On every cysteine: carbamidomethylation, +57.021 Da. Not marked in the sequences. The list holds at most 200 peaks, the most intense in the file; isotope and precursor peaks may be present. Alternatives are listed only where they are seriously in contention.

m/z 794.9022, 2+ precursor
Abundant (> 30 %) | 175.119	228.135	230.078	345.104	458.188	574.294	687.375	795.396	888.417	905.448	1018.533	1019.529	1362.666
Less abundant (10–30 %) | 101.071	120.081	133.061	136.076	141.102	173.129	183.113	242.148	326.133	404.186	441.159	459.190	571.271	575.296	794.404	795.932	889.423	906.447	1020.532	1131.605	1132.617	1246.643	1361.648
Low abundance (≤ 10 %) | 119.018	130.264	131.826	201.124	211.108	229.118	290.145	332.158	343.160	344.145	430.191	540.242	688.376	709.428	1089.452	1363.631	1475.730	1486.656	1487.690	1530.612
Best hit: INDDIIW[+31.9898]IGINDR, probability 0.90
Molecular formula: C69H109N19O24
Calculated monoisotopic mass: 1587.7893 Da
Backbone bonds with an ion: 11 of 12
Precursor neutral mass: 1587.790 Da
Assignments: 175.119 y1; 201.124 internal DI-CO; 211.108 b2-NH3; 228.135 b2; 229.118 internal DI; 230.078 internal ND; 290.145 y2; 326.133 b3-NH3; 332.158 internal IW[+31.9898]; 343.160 b3; 344.145 internal DDI; 345.104 internal NDD; 404.186 y3; 430.191 a4; 441.159 b4-NH3; 458.188 b4; 459.190 b4 M+1; 571.271 b5; 574.294 y5; 575.296 y5 M+1; 687.375 y6; 688.376 y6 M+1; 888.417 y7-NH3; 889.423 y7-NH3 M+1; 905.448 y7; 906.447 y7 M+1; 1018.533 y8; 1019.529 y8 M+1; 1020.532 y8 M+2; 1131.605 y9; 1132.617 y9 M+1; 1246.643 y10; 1361.648 y11; 1475.730 y12

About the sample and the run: Digestion protease: trypsin. Setup: Q Exactive HF, HCD.